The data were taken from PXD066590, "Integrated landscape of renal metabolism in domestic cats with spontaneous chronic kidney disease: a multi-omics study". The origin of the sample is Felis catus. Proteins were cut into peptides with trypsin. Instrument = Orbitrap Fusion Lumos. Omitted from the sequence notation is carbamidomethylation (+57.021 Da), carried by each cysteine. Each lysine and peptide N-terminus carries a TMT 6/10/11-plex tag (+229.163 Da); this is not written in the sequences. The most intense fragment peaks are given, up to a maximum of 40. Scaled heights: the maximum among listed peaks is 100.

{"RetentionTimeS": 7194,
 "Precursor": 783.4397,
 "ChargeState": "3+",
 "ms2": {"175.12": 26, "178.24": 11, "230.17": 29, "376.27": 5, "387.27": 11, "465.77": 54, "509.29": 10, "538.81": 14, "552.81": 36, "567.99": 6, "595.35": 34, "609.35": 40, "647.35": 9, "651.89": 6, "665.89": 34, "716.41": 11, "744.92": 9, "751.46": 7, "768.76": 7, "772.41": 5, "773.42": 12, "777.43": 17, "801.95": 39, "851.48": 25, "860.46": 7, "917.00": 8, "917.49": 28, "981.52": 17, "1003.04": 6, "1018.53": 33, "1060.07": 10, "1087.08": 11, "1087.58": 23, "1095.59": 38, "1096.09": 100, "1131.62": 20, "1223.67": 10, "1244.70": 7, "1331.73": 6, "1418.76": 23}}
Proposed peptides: {"NNKDSSLLTGNVMELVR": "99%"}
PTMs: only the fixed ones | Chemical formula: C94[13C]8H176N26[15N]2O32S | Monoisotopic mass: 2347.2935 Da | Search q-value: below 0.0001 | From protein: Fibrinogen alpha chain (FGA, A0ABI7Z0H7) | Location: 98-114 | Protein's organism: Felis catus | Measured neutral mass: 2347.297 Da | Order not shown by the fragments: N2-D4, L15-V16
Peak identities: 175.12 (y1); 230.17 (whole tag); 387.27 (y3); 465.77 (b4^2); 509.29 (b5^2); 552.81 (b6^2); 609.35 (b7^2); 647.35 (y5); 665.89 (b8^2); 716.41 (b9^2); 744.92 (b10^2); 777.43 (precursor-H2O^3); 801.95 (b11^2); 851.48 (b12^2); 860.46 (y7); 917.00 (b13^2); 917.49 (y8); 981.52 (b14^2); 1003.04 (y16^2); 1018.53 (y9); 1131.62 (y10); 1244.70 (y11); 1331.73 (y12); 1418.76 (y13)